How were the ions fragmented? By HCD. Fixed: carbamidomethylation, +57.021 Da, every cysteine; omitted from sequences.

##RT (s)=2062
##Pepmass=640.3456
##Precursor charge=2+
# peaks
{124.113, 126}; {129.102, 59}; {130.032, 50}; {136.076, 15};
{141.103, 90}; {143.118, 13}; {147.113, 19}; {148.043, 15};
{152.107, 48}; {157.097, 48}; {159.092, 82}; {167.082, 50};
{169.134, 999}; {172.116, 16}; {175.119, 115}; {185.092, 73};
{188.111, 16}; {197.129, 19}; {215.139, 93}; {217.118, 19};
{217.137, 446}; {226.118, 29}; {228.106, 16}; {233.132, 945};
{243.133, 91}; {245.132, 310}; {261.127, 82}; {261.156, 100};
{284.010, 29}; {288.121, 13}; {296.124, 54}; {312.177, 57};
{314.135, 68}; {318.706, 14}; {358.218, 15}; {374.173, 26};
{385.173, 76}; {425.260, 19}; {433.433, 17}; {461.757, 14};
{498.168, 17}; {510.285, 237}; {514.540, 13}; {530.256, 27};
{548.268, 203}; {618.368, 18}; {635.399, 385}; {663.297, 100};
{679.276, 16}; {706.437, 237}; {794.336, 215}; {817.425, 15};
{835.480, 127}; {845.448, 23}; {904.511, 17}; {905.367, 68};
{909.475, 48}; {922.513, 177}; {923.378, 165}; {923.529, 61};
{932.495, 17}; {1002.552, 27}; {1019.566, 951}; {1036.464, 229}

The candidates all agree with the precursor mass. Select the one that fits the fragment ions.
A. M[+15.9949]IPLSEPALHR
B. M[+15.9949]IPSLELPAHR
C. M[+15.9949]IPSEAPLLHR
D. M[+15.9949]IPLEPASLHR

C, sequence M[+15.9949]IPSEAPLLHR. Compare the matched b and y ions: 8 for A, 8 for B, 11 for C and 8 for D.

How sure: confident
Identified fragments:
* 157.097 = internal-PS-CO
* 167.082 = internal-PS-H2O
* 175.119 = y1+
* 185.092 = internal-PS
* 197.129 = b2-CH4SO+
* 233.132 = a2+
* 261.127 = b2+
* 288.121 = internal-SEA
* 296.124 = internal-PSE-H2O
* 312.177 = y2+
* 314.135 = internal-PSE
* 385.173 = internal-PSEA
* 425.260 = y3+
* 461.757 = y8++
* 510.285 = y9++
* 618.368 = y5-NH3+
* 635.399 = y5+
* 706.437 = y6+
* 835.480 = y7+
* 904.511 = b9-CH4SO+
* 922.513 = y8+
* 1019.566 = y9+